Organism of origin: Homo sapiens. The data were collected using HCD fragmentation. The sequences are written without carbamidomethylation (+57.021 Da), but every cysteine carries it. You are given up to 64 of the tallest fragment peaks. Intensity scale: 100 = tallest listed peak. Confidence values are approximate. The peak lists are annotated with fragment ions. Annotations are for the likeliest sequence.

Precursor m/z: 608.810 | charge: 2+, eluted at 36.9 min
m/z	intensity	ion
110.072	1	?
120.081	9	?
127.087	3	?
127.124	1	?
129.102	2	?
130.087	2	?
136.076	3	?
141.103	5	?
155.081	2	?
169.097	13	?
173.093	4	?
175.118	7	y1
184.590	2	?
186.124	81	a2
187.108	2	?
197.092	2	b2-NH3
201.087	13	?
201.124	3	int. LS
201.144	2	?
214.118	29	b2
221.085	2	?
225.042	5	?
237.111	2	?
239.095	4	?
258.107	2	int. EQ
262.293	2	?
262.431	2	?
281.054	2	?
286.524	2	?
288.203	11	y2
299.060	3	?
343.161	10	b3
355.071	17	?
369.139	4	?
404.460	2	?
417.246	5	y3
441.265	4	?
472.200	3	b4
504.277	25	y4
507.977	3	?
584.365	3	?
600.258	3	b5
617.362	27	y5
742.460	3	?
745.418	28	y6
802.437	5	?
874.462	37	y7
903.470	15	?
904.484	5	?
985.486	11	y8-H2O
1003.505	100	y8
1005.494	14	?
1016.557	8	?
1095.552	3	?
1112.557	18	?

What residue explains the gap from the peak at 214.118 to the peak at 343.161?
The separation is 129.043, consistent with glutamate (E) at residue mass 129.043.

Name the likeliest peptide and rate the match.
NVEEQLSEIR
How sure: secure